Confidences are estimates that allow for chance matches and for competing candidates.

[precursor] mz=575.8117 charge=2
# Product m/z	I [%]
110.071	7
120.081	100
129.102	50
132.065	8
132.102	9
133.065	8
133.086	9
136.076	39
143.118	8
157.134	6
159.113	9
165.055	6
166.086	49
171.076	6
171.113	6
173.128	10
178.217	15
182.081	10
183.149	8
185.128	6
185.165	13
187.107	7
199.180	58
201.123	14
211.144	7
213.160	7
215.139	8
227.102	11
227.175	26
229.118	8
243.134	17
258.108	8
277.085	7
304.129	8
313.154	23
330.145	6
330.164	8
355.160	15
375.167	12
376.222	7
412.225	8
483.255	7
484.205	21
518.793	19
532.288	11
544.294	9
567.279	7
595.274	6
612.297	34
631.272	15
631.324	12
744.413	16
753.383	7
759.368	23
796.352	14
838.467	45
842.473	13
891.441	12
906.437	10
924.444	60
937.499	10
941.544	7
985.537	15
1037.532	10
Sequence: IIKPEQEFF [99%]
Mods: none; Molecular formula: C56H83N11O15; Theoretical neutral mass: 1149.6070 Da; Mass error: +1.6 ppm; Cleavages seen: 5 of 8; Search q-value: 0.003; Precursor neutral mass: 1149.609 Da
Annotation: immonium F = 120.08, y1 = 166.09, a2 = 199.18, b2 = 227.18, y2 = 313.15, internal PEQ = 355.16, internal KPEQ = 483.26, internal PEQE = 484.21, internal PEQEF = 631.27, y6 = 796.35, b7 = 838.47, y7-18 = 906.44, y7 = 924.44, b8 = 985.54, y8 = 1037.53

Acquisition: Sample from Homo sapiens. Digestion enzyme: none used. MS2 spectra: HCD, acquired on Orbitrap Fusion Lumos.